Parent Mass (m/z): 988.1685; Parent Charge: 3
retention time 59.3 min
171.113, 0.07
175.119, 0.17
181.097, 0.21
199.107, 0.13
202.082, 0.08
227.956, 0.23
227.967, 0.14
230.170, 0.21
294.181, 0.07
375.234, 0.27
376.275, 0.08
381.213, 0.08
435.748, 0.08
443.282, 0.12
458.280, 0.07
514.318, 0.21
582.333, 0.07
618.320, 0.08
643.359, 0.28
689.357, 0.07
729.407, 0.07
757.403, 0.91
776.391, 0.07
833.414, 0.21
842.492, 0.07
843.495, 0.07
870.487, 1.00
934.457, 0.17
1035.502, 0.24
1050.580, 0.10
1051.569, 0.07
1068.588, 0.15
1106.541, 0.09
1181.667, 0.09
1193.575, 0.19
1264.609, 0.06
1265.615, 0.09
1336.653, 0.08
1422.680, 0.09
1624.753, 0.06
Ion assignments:
ion	m/z
b7+	870.487
b6+	757.403
b5+	643.359
y3+	375.234
y11+	1035.502
y9+	833.414
b4+	514.318
int(PT-H2O)	181.097
cleaved tag	230.170
y13+	1193.575
y1+	175.119
y10+	934.457
b9+	1068.588
int(PT)	199.107
b3+	443.282
b9-H2O+	1050.580
y12+	1106.541
y16+	1422.680
b10+	1181.667
y14+ iso1	1265.615
y6+	618.320
int(SN)	202.082
b9-NH3+	1051.569
a7+ iso1	843.495
a6+	729.407
y7+	689.357
a7+	842.492
y8+	776.391
int(PT-CO)	171.113
y14+	1264.609
Likeliest peptide: (tmt)-AAAAENLPTISASNSAASATTGSAGADSLR
Confidence: firm
Not ruled out: none
Modified residues: a TMT 6/10/11-plex tag on the N-terminus; Elemental formula: C118[13C]4H205N36[15N]O48; Theoretical neutral mass: 2961.4842 Da; Error: -0.2 ppm; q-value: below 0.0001; Taxon: Drosophila melanogaster; Order not shown by the fragments: A1-A3, P8-T9, S11-N14, S15-A16, G25-D27, S28-L29

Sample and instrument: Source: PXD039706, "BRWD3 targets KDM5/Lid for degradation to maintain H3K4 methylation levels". In terms of species, the sample is from Drosophila melanogaster. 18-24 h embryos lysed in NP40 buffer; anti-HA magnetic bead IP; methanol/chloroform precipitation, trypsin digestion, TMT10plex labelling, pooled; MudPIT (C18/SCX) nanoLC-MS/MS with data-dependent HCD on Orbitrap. Digested with trypsin. Spectra were recorded on Orbitrap Fusion using HCD fragmentation.